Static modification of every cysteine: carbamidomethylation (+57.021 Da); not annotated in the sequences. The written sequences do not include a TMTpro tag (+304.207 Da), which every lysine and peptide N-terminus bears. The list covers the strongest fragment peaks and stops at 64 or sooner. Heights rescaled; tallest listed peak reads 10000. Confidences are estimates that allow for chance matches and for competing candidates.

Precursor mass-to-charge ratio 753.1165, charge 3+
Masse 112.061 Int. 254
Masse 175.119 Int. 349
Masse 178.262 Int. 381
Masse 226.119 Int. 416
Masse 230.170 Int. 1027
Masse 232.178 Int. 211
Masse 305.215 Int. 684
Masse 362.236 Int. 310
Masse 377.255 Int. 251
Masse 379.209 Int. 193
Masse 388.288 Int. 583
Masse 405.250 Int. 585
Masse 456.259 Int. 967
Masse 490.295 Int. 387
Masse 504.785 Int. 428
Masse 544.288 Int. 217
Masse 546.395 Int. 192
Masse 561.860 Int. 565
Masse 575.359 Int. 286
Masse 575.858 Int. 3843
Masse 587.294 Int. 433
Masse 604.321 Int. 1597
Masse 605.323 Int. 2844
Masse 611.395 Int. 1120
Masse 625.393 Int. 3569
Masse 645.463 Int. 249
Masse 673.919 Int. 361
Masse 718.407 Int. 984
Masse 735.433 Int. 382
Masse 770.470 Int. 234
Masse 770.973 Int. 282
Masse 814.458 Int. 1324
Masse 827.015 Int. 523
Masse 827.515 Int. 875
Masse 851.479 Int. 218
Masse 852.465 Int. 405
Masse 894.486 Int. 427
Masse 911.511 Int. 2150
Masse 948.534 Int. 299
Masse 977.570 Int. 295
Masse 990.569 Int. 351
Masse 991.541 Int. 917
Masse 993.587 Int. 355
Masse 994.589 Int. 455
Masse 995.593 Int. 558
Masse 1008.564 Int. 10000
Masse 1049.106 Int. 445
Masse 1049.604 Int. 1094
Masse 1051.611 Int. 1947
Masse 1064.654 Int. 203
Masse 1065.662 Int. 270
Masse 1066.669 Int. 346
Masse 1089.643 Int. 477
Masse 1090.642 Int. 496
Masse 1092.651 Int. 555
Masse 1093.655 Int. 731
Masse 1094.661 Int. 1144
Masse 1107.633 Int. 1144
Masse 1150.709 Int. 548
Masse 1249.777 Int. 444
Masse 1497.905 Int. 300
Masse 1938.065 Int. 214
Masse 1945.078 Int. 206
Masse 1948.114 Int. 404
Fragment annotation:
1008.56	y9
575.86	b5²⁺
625.39	b6²⁺
605.32	b3
911.51	y8
604.32	y5
814.46	y7
1107.63	y10
718.41	b4
456.26	y8²⁺
991.54	y9-NH3
827.52	b10²⁺
305.22	whole tag
405.25	int PPPL
1150.71	b5
827.02	y12²⁺
1249.78	b6
587.29	y5-NH3
504.79	y9²⁺
894.49	y8-NH3
226.12	int PQ
490.30	b2
673.92	b7²⁺
175.12	y1
362.24	b1
770.97	b9²⁺
645.46	int IKV
770.47	y11²⁺
379.21	y3
546.40	int IK
Top candidate: GQDIKVPPPLPQFGR
Chance of being right: 0.99
Modified residues: only the fixed ones
Elemental formula: C92[13C]14H171N23[15N]4O26
Error: +1.6 ppm
Matched intensity: 69%
Cleavages seen: 12 of 14
Protein match: Creatine kinase S-type, mitochondrial (Ckmt2, Q6P8J7)
Residues: 404-418
Taxon: Mus musculus
Neutral mass: 2256.328 Da

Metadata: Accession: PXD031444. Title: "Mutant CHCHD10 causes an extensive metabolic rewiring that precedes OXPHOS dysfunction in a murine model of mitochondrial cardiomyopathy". Biological source: Mus musculus. Experimental condition: material: heart. The proteins underwent trypsin digestion. Setup: Orbitrap Fusion Lumos, HCD.